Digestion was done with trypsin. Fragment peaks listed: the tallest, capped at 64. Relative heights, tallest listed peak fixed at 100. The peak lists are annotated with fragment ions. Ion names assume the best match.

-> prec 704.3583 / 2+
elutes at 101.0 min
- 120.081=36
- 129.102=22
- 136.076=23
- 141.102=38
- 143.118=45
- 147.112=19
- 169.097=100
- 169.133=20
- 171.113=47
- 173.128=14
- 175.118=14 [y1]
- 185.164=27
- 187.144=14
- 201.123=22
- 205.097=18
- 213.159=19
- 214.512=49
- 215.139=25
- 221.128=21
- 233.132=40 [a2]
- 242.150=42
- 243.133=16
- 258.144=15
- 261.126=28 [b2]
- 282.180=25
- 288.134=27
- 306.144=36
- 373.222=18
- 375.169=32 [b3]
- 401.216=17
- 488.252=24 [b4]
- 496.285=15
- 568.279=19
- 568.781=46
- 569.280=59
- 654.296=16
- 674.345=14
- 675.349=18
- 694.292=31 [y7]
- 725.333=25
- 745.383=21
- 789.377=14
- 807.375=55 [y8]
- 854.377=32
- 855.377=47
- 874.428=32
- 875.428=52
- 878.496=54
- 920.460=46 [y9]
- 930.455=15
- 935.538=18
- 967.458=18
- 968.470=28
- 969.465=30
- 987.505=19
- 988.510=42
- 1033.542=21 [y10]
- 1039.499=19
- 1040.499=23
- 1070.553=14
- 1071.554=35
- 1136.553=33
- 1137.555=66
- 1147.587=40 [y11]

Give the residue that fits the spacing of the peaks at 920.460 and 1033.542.
Measured gap 113.082 versus residue mass 113.084: a match to leucine or isoleucine (L/I).

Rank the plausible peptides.
M(ox)INIILC(cam)GGSGTR (99%)

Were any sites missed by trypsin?
None were missed.

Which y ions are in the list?
y1, y7, y8, y9, y10 and y11.

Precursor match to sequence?
With a calculated m/z of 704.3578, the error comes to +0.7 ppm.

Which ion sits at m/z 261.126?
m/z 261.126 is identified as b2, representing the first 2 residues (MI), charge 1+.